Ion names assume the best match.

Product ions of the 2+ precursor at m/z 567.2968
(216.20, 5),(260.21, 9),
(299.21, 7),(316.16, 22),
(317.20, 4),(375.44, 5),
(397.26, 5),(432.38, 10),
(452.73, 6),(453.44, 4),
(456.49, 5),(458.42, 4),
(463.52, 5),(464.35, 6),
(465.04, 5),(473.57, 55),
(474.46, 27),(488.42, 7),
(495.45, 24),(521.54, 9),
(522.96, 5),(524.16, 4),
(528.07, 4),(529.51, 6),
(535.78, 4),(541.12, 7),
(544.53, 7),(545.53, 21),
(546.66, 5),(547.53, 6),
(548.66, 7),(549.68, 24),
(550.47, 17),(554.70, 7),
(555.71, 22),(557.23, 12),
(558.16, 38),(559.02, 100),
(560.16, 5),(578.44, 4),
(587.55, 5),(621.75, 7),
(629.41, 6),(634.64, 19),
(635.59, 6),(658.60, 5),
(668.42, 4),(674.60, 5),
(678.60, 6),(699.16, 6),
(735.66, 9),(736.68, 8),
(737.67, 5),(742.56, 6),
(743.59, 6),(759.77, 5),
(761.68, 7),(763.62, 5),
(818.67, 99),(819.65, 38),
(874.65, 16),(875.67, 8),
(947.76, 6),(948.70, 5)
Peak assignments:
260.21 → y2
375.44 → y3
488.42 → y4
587.55 → y5
674.60 → y6
761.68 → y7
818.67 → y8
316.16 → b2
874.65 → b8
432.38 → a4
558.16 → precursor-H2O++
819.65 → y8 isotope
875.67 → b8 isotope
Sequences that fit:
  WEGSSVLDLK	0.99
PTMs: none
Calculated monoisotopic mass: 1132.5764 Da
Share of listed intensity explained: 33%
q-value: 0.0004
From protein: alpha,alpha-trehalose-phosphate synthase (UDP-forming) (TPS2, D8T2E5)
Protein positions: 915-924
Neutral mass: 1132.579 Da

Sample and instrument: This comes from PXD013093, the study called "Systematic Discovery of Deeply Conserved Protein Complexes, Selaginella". Species of origin: Selaginella moellendorffii. Sample conditions: run type: fraction series; material: green tissue; extract: native protein extract, size exclusion chromatography; fraction: SEC fraction 06. Protease for the digest: trypsin. Spectra from Orbitrap Fusion Lumos. Fragment m/z values are accurate only to about 0.5.